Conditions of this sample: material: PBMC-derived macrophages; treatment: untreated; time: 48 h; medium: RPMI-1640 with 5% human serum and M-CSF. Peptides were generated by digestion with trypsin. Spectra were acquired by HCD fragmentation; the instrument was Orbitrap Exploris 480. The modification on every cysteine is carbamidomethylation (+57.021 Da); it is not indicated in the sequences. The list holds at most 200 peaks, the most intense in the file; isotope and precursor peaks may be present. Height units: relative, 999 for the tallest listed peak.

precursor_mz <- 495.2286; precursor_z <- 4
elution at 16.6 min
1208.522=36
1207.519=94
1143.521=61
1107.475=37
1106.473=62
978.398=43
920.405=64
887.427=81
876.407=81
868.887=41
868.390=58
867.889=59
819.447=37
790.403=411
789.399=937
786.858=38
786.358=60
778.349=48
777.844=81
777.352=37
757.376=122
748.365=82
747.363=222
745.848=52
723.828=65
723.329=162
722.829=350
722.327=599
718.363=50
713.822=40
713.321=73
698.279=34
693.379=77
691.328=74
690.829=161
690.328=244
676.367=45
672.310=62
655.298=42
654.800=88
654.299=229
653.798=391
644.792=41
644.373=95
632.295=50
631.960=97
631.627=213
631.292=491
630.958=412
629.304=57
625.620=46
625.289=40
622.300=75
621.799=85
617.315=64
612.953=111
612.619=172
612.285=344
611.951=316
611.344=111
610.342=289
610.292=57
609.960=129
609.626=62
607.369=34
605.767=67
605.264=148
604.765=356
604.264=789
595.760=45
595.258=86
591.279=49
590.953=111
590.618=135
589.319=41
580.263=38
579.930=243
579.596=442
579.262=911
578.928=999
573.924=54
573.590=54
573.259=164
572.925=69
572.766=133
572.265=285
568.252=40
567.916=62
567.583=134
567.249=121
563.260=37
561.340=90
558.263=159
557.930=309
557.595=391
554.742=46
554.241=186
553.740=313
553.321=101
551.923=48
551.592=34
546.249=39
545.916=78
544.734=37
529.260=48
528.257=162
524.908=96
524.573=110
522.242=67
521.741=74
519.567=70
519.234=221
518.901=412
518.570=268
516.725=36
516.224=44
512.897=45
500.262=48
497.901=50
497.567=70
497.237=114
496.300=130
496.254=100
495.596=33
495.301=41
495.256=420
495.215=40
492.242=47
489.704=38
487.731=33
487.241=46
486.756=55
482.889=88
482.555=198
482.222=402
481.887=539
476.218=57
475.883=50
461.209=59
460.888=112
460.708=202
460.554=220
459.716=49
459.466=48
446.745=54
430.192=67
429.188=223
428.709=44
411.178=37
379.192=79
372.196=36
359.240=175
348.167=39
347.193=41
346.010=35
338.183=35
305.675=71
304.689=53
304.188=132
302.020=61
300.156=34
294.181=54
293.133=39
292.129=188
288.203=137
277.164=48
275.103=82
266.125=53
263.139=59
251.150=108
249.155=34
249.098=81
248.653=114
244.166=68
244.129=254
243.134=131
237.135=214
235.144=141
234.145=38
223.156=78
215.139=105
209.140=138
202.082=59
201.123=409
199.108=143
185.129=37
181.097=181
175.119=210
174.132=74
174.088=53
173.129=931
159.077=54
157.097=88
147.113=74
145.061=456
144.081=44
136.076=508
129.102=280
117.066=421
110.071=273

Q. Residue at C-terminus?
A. Arginine, symbol R.

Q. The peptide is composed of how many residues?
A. Residues: 18.

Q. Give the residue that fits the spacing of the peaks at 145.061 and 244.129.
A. The gap amounts to 99.068; the matching residue is valine (V) at residue mass 99.068.

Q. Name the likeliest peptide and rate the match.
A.
* SGVYQHVTGEM[Dioxidation]M[Oxidation]GGHAIR | 0.90

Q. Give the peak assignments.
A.
175.119,y1
288.203,y2
359.240,y3
248.653,y4^2
553.321,y5
277.164,y5^2
610.342,y6
305.675,y6^2
757.376,y7
379.192,y7^2
920.405,y8
460.708,y8^2
1106.473,y10
553.740,y10^2
1207.519,y11
604.264,y11^2
653.798,y12^2
722.327,y13^2
481.887,y13^3
786.358,y14^2
524.573,y14^3
867.889,y15^2
578.928,y15^3
611.951,y16^3
630.958,y17^3
145.061,b2
244.129,b3
672.310,b6
693.379,y7-CH4SO
347.193,y7-CH4SO^2
428.709,y8-CH4SO^2
516.224,y9-H2O^2
521.741,y10-CH4SO^2
544.734,y10-H2O^2
1143.521,y11-CH4SO
572.265,y11-CH4SO^2
595.258,y11-H2O^2
621.799,y12-CH4SO^2
644.792,y12-H2O^2
690.328,y13-CH4SO^2
713.321,y13-H2O^2
777.352,y14-H2O^2
777.844,y14-NH3^2
117.066,a2
129.102,int(GV-CO)
157.097,int(GV)
159.077,int(TG)
173.129,int(VT-CO)
185.129,int(AI)
201.123,int(VT)
209.140,int(HV-CO)
235.144,int(VY-CO)
237.135,int(HV)
263.139,int(VY)
266.125,int(QH)
292.129,int(YQ)
338.183,int(HVT)
429.188,int(YQH)
528.257,int(VYQH)
110.071,immonium H
136.076,immonium Y
174.132,int(VT-CO) M+1
249.155,y4^2 M+1
293.133,int(YQ) M+1
430.192,int(YQH) M+1
461.209,y8^2 M+1
482.222,y13^3 M+1
482.555,y13^3 M+2
482.889,y13^3 M+3
516.725,y9-H2O^2 M+1
522.242,y10-CH4SO^2 M+1
524.908,y14^3 M+1
529.260,int(VYQH) M+1
554.241,y10^2 M+1
554.742,y10^2 M+2
572.766,y11-CH4SO^2 M+1
579.262,y15^3 M+1
579.596,y15^3 M+2
579.930,y15^3 M+3
595.760,y11-H2O^2 M+1
604.765,y11^2 M+1
605.264,y11^2 M+2
605.767,y11^2 M+3
611.344,y6 M+1
612.285,y16^3 M+1
612.619,y16^3 M+2
612.953,y16^3 M+3
622.300,y12-CH4SO^2 M+1
631.292,y17^3 M+1
631.627,y17^3 M+2
631.960,y17^3 M+3
654.299,y12^2 M+1
654.800,y12^2 M+2
655.298,y12^2 M+3
690.829,y13-CH4SO^2 M+1
691.328,y13-CH4SO^2 M+2
713.822,y13-H2O^2 M+1
722.829,y13^2 M+1
723.329,y13^2 M+2
723.828,y13^2 M+3
778.349,y14-NH3^2 M+1
786.858,y14^2 M+1
868.390,y15^2 M+1
868.887,y15^2 M+2
1107.475,y10 M+1
1208.522,y11 M+1